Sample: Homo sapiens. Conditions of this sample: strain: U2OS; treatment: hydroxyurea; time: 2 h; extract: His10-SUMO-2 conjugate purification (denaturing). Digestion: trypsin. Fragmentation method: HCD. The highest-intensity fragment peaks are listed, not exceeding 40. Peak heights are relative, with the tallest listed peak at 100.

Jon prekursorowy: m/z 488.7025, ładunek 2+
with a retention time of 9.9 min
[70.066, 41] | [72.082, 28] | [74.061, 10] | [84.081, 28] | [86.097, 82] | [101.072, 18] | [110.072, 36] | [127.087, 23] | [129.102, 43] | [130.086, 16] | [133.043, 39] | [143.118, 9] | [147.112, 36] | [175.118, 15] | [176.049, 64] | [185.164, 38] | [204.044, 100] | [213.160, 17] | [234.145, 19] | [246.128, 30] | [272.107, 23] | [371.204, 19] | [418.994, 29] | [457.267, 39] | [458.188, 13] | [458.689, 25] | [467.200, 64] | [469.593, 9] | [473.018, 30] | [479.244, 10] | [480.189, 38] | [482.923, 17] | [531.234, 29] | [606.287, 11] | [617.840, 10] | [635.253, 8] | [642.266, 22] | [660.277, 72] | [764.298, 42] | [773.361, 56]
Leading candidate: (+43.01)-C(+57.02)IEC(+57.02)HSK
Match confidence: 0.99
Calculated mass: 975.3902 Da
Error: +0.2 ppm
Backbone bonds with an ion: 6 of 6
Protein's organism: Homo sapiens
Observed mass: 975.390 Da
Order not shown by the fragments: none
Annotation: 84.081 is imm K-17 | 86.097 is imm L/I | 110.072 is imm H | 129.102 is y_1-18 | 130.086 is y_1-17 | 133.043 is imm C(cam) | 147.112 is y_1 | 176.049 is a_1 | 204.044 is b_1 | 234.145 is y_2 | 371.204 is y_3 | 480.189 is prec-17^2 | 531.234 is y_4 | 642.266 is y_5-18 | 660.277 is y_5 | 773.361 is y_6